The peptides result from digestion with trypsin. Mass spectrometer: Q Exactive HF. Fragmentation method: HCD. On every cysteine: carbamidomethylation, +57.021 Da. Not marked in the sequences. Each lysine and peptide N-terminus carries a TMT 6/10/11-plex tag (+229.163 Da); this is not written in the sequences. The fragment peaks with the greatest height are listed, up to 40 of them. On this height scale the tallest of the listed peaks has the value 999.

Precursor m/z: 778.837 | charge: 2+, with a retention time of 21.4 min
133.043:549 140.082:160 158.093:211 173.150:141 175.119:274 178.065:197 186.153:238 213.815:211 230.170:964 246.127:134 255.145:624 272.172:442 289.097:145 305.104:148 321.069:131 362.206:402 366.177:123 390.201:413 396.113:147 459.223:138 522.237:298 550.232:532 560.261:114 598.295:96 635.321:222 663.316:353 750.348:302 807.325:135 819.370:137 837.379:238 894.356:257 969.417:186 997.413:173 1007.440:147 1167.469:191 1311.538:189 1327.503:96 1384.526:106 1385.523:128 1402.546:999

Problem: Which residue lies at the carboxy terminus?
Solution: Arginine, written R.

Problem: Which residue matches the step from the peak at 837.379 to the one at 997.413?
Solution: The residue matching the gap of 160.034 is cysteine (C) with carbamidomethylation, residue mass 160.031.

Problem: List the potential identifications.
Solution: CCISSCCQPR (secure, 99%)

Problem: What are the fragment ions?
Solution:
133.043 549 imm. C(cam)
140.082 160 ?
158.093 211 y1-NH3
173.150 141 ?
175.119 274 y1
178.065 197 ?
186.153 238 ?
213.815 211 ?
230.170 964 cleaved tag
246.127 134 ?
255.145 624 y2-NH3
272.172 442 y2
289.097 145 CQ internal
305.104 148 ?
321.069 131 CC internal
362.206 402 a1
366.177 123 ?
390.201 413 b1
396.113 147 ?
459.223 138 ?
522.237 298 a2
550.232 532 b2
560.261 114 y4
598.295 96 ?
635.321 222 a3
663.316 353 b3
750.348 302 b4
807.325 135 y6
819.370 137 b5-H2O
837.379 238 b5
894.356 257 y7
969.417 186 a6
997.413 173 b6
1007.440 147 y8
1167.469 191 y9
1311.538 189 ?
1327.503 96 ?
1384.526 106 ?
1385.523 128 ?
1402.546 999 ?